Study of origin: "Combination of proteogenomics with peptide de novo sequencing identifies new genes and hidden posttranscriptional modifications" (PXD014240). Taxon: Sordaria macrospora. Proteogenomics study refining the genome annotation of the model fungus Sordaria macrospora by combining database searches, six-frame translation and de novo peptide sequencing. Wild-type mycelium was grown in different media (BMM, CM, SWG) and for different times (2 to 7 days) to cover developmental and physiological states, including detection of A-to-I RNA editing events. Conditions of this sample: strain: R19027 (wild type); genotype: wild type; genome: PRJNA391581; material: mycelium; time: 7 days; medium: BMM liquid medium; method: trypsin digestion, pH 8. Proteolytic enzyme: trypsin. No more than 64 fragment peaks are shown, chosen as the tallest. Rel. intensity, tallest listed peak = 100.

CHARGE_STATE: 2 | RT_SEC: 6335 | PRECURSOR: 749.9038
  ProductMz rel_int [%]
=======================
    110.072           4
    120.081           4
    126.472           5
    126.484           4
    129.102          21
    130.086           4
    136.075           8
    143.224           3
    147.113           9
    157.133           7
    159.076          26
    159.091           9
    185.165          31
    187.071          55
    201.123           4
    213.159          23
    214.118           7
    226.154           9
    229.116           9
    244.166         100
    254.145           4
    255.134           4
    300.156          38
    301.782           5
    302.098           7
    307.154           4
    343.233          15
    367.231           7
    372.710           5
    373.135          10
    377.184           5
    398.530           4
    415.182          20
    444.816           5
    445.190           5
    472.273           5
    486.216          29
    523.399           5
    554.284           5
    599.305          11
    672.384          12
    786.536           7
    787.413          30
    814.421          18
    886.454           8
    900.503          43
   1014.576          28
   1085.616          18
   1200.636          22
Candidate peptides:
1) DALDALLDSIEVPK - 0.99
Monoisotopic mass: 1497.7926 Da; Mass error: +0.3 ppm; Intensity explained: 62%; From protein: Ribosome biogenesis protein ERB1 (ERB1, A0A8S9A279); Organism: Sordaria macrospora; Neutral mass: 1497.793 Da; Residues the ladder does not order: D1-A2, S9-I10
Annotation: 129.102 [y1-H2O], 130.086 [y1-NH3], 147.113 [y1], 159.076 [a2], 187.071 [b2], 201.123 [int(SI)], 226.154 [y2-H2O], 229.116 [int(LD)], 244.166 [y2], 300.156 [b3], 343.233 [y3], 415.182 [b4], 445.190 [int(DSIE)], 472.273 [y4], 486.216 [b5], 599.305 [b6], 672.384 [y6], 787.413 [y7], 900.503 [y8]